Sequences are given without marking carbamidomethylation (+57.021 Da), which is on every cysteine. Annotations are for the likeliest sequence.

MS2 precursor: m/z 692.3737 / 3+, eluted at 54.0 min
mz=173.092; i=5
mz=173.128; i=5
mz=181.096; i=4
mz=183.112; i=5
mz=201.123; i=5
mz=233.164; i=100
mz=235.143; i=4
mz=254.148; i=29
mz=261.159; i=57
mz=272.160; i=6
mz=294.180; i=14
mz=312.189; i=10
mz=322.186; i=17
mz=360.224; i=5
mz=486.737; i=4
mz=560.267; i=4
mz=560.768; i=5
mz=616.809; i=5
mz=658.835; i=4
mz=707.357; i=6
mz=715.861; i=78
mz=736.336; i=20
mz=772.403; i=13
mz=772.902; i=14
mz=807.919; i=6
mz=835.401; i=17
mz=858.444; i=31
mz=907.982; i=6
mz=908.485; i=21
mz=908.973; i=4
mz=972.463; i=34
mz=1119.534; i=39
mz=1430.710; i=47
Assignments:
* 173.092 = int TA
* 173.128 = int VT-CO
* 183.112 = int VT-H2O
* 201.123 = int VT
* 233.164 = a2
* 254.148 = int VTA-H2O
* 261.159 = b2
* 272.160 = int VTA
* 294.180 = int LPT-H2O
* 312.189 = int LPT
* 322.186 = y2
* 360.224 = b3
* 486.737 = y8++
* 560.267 = y9++
* 560.768 = y9++ isotope
* 616.809 = y10++
* 707.357 = y12-NH3++
* 715.861 = y12++
* 736.336 = y6
* 772.403 = y13++
* 772.902 = y13++ isotope
* 807.919 = y14++
* 835.401 = y7
* 858.444 = y15++
* 907.982 = y16++
* 972.463 = y8
* 1119.534 = y9
* 1430.710 = y12
Matches:
- FIVTALPTIFHVNNGEFR, probability 99%
Modified residues: none
Calculated monoisotopic mass: 2074.1000 Da
Cleavages seen: 11 of 17
Neutral mass: 2074.099 Da

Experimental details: Salivary glands of four mature females per species dissected, sonicated in extraction buffer, centrifuged; reduced, alkylated, 2D Clean-Up Kit, in-solution trypsin digestion; nanoLC-ESI Q Exactive Plus, positive mode. Conditions of this sample: material: salivary glands (mature females); extract: soluble protein, trypsin digest. Proteolysis was carried out with trypsin. The experiment used Q Exactive Plus as its mass spectrometer.